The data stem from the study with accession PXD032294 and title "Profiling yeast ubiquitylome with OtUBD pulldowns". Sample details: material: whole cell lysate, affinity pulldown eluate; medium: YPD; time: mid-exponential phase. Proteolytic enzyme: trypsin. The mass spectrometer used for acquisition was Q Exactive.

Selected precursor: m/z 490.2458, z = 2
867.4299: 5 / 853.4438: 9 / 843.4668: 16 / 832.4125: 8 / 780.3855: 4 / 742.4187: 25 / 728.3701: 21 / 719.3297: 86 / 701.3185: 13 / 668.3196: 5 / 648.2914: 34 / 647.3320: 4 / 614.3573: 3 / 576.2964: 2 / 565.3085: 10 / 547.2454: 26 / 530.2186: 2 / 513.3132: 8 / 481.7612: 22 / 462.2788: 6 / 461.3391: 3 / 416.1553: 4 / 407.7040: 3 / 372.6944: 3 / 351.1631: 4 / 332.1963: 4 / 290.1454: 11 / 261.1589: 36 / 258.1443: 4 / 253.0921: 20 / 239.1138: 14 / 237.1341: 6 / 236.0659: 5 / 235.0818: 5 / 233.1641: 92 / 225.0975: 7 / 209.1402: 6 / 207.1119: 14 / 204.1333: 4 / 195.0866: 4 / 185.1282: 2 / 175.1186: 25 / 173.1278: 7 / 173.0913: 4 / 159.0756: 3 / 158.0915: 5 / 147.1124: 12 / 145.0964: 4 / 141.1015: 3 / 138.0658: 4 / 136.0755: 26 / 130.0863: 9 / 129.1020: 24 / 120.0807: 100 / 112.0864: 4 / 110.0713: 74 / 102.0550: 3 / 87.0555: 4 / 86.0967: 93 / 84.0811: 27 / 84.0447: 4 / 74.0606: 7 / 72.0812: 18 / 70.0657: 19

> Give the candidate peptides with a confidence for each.
FLATGAEDR [high]

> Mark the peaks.
74.06: immonium T; 84.04: immonium E-H2O; 86.10: immonium L/I; 102.06: immonium E; 112.09: immonium R-NH3; 120.08: immonium F; 145.10: internal AT-CO; 158.09: y1-NH3; 159.08: internal TG; 173.09: internal AT; 175.12: y1; 185.13: internal LA; 233.16: a2; 261.16: b2; 290.15: y2; 332.20: b3; 351.16: y7-H2O^2; 407.70: y8-H2O^2; 530.22: y5-NH3; 547.25: y5; 648.29: y6; 701.32: y7-H2O; 719.33: y7; 832.41: y8